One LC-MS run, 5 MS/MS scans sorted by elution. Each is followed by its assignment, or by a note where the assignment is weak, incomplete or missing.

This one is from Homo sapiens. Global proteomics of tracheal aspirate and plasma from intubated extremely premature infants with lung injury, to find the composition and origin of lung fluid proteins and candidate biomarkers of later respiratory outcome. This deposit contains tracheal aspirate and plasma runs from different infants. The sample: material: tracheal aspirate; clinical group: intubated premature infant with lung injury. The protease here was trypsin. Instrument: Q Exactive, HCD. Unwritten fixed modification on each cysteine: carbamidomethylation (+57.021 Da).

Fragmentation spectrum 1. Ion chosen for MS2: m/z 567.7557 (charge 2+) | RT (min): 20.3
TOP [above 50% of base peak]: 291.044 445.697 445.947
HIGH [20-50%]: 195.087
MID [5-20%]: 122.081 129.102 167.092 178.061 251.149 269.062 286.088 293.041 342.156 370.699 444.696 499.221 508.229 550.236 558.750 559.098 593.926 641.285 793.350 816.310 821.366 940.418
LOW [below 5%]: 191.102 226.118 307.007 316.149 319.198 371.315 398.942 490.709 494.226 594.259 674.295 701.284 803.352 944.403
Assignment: GHFTEEDKAT 99%
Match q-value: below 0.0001
Matched peaks: 191.10 is y2; 319.20 is y3; 793.35 is y7; 940.42 is y8; 195.09 is b2; 342.16 is b3; 701.28 is b6; 816.31 is b7; 944.40 is b8; 508.23 is b9++; 674.30 is y6-H2O; 499.22 is b9-H2O++; 167.09 is a2; 558.75 is precursor-H2O++

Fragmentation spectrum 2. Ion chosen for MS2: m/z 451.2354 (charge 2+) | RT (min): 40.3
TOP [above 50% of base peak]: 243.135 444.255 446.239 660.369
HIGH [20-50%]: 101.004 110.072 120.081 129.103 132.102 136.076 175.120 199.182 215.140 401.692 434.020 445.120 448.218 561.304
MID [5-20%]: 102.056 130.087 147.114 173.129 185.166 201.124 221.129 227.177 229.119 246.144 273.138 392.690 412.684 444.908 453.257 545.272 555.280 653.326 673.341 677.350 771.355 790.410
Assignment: KDDPVTNL 70%
Matched peaks: 132.10 is y1; 246.14 is y2; 555.28 is b5; 229.12 is y2-NH3

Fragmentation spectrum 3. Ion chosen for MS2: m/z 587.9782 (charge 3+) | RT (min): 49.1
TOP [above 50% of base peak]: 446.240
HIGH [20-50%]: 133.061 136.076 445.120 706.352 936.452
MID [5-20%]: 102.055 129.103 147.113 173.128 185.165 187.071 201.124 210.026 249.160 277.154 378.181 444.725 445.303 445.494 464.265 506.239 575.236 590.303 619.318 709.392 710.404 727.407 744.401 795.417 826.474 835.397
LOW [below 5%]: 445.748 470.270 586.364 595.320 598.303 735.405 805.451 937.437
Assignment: KVNQIGSVTESIQACK 50%; else KVNQIGSVTESLQACK 50%
Matched peaks for the leading candidate: 147.11 is y1; 378.18 is y3; 506.24 is y4; 619.32 is y5; 706.35 is y6; 835.40 is y7; 936.45 is y8; 470.27 is b4; 727.41 is b7; 826.47 is b8; 464.27 is b9++; 129.10 is y1-H2O; 709.39 is b7-H2O; 102.06 is imm E

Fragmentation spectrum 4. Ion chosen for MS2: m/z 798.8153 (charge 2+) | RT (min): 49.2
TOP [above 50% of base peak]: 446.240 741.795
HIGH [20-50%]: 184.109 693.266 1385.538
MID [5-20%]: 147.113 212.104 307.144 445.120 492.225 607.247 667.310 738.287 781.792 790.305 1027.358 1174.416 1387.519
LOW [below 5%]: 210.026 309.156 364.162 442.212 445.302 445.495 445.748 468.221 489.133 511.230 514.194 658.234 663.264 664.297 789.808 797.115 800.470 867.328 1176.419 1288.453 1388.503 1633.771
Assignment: NPPNFCEMDGQCK 99%
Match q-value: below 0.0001
Matched peaks: 147.11 is y1; 307.14 is y2; 492.23 is y4; 607.25 is y5; 738.29 is y6; 867.33 is y7; 1027.36 is y8; 514.19 is y8++; 1174.42 is y9; 1288.45 is y10; 1385.54 is y11; 693.27 is y11++; 741.80 is y12++; 212.10 is b2; 309.16 is b3; 184.11 is a2; 789.81 is precursor-H2O++; 790.31 is precursor-NH3++

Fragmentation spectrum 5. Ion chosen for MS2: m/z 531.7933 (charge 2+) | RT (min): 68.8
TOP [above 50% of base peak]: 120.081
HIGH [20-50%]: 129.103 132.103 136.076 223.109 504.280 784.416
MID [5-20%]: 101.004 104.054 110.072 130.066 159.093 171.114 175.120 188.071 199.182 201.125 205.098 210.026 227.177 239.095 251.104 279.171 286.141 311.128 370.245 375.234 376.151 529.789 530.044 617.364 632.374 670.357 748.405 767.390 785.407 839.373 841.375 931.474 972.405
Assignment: KLQNWNFL 95%
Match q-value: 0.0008
Matched peaks: 132.10 is y1; 279.17 is y2; 370.25 is b3; 670.36 is b5; 784.42 is b6; 931.47 is b7; 767.39 is b6-NH3; 120.08 is imm F; 159.09 is imm W